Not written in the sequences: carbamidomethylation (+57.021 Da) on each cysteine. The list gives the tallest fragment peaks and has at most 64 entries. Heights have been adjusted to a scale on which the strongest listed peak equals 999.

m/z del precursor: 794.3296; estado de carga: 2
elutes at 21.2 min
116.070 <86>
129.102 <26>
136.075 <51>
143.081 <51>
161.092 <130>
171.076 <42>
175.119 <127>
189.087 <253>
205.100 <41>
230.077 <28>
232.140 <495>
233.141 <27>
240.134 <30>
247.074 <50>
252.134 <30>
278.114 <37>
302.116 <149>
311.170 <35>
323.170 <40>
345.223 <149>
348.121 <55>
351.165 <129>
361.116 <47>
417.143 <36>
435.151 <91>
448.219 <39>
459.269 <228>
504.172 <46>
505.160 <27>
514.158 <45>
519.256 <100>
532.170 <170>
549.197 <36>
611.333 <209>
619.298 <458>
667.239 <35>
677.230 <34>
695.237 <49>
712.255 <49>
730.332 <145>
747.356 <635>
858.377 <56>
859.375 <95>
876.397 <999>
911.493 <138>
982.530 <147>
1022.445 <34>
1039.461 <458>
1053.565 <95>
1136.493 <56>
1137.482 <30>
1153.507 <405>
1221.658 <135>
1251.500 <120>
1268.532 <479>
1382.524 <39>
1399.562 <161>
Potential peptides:
#1 STMDNYEQCNLGR 99%
Molecular formula: C62H98N20O25S2 | Matched intensity: 78% | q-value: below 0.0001 | Protein match: Transferrin-like domain-containing protein (NEZAVI_LOCUS6021, A0A9P0MLJ6)
Peak assignments: 136.08 is imm(Y), 161.09 is a(2), 171.08 is b(2)-H2O, 175.12 is y(1), 189.09 is b(2), 230.08 is int(DN), 232.14 is y(2), 233.14 is y(2) M+1, 247.07 is int(MD), 278.11 is int(NY), 302.12 is b(3)-H2O, 345.22 is y(3), 348.12 is int(TMD), 361.12 is int(MDN), 417.14 is b(4)-H2O, 435.15 is b(4), 459.27 is y(4), 532.17 is b(5)-NH3, 549.20 is b(5), 619.30 is y(5), 695.24 is b(6)-NH3, 712.26 is b(6), 730.33 is y(6)-NH3, 747.36 is y(6), 859.38 is y(7)-NH3, 876.40 is y(7), 1039.46 is y(8), 1153.51 is y(9), 1251.50 is y(10)-NH3, 1268.53 is y(10), 1399.56 is y(11)
Likely interfering peptide: QPAAPAAAGTQPAAAAPK (2+), giving 911.49 is y(10), 982.53 is y(11), 1053.57 is y(12), 1221.66 is y(14)

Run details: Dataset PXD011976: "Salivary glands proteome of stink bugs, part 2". Organism of origin: Nezara viridula. Salivary gland proteomes of two phytophagous stink bugs, the invasive brown marmorated stink bug and the native southern green stink bug, were characterised by LC-MS/MS to compare salivary protein functions relevant to plant-insect interactions. This part of the dataset holds the southern green stink bug sample. Recorded for this sample: material: salivary glands; sex and stage: mature female; extract: soluble protein extract, trypsin digest. The proteins underwent trypsin digestion. The spectra were recorded on Q Exactive Plus.